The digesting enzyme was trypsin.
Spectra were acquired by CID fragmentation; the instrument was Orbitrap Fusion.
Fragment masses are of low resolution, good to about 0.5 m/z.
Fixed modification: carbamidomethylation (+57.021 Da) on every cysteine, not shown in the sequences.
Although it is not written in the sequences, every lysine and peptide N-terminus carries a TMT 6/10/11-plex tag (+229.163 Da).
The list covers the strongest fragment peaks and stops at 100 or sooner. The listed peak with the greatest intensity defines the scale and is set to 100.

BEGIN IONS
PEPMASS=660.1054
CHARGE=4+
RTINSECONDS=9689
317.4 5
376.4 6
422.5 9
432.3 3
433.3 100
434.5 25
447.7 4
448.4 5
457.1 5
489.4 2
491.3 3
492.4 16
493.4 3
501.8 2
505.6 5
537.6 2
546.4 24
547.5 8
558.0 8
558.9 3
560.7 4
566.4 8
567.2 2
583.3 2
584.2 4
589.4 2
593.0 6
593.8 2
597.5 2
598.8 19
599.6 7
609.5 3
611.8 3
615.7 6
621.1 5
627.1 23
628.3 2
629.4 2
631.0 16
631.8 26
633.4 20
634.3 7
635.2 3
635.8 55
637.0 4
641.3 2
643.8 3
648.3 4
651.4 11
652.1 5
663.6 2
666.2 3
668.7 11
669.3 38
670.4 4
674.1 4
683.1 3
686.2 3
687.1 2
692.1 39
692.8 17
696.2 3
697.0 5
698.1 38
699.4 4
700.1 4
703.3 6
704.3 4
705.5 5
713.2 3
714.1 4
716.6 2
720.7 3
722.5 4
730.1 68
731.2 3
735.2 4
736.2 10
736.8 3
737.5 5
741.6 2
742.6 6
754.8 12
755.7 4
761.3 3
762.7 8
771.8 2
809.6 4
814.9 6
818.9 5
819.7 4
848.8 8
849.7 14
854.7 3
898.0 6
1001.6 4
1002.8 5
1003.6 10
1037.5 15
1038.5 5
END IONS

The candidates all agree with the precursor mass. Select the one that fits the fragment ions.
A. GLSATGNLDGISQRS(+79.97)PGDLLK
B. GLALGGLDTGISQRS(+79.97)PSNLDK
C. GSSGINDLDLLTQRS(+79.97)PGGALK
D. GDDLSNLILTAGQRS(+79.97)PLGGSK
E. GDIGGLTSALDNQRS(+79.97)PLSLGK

E. Matched b and y ion counts: 8 for A, 9 for B, 13 for C, 6 for D and 21 for E.

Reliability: 90%
Matched peaks: 433.3 = y2; 546.4 = y3; 633.4 = y4; 762.7 = y11^2+; 629.4 = b5; 1001.6 = b9; 558.0 = b10^2+; 1037.5 = b18-H2O^2+; 422.5 = y6^2+ or b7^2+; 635.8 = prec-H3PO4^4+; 434.5 = y2 isotope; 547.5 = y3 isotope; 634.3 = y4 isotope